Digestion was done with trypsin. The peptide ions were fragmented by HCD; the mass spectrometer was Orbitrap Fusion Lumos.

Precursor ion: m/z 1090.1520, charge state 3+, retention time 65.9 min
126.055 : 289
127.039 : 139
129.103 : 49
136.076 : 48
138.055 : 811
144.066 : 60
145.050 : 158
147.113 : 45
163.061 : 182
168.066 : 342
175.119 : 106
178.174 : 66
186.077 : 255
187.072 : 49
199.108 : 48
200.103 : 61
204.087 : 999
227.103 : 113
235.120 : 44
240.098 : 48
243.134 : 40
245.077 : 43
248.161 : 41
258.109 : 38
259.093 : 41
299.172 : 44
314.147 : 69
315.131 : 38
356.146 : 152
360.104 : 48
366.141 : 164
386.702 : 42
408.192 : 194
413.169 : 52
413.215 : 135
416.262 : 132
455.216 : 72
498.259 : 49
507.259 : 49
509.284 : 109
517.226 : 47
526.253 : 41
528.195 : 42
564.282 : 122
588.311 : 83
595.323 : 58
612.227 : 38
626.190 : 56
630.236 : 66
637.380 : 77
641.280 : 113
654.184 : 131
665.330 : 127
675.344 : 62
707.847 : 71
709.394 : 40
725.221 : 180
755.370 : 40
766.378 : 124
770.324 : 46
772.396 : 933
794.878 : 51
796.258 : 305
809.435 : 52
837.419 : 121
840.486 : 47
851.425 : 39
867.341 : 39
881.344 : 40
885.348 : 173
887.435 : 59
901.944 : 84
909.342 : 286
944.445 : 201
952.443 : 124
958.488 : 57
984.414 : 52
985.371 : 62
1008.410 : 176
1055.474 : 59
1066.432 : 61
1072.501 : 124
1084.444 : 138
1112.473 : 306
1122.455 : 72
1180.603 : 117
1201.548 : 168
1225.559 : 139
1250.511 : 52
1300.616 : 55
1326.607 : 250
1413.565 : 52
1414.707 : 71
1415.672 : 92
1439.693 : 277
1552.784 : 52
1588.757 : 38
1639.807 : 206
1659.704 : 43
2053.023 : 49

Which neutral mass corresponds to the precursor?
Multiplying (m/z − 1.00728) by 3 gives a neutral mass of 3267.434 Da.

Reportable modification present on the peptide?
None to report.

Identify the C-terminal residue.
Arginine, symbol R.

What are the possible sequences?
* GEAGGEEPEEVPEEGLDEDVEQGDPSGDLQR	good, 90%

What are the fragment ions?
y1 175.119 | b2 187.072 | b3-H2O 240.098 | b3 258.109 | b4 315.131 | internal EEP 356.146 | internal DED 360.104 | y7²⁺ 386.702 | internal GEEP 413.169 | y3 416.262 | internal PEEV 455.216 | internal PEEGL 526.253 | y5 588.311 | b7-H2O 612.227 | b7 630.236 | internal PEEGLD 641.280 | y6 675.344 | y7-NH3 755.370 | y7 772.396 | y9 944.445 | b10 985.371 | y10-NH3 1055.474 | b11-H2O 1066.432 | y10 1072.501 | b11 1084.444 | y11 1201.548 | y12 1300.616 | y15 1659.704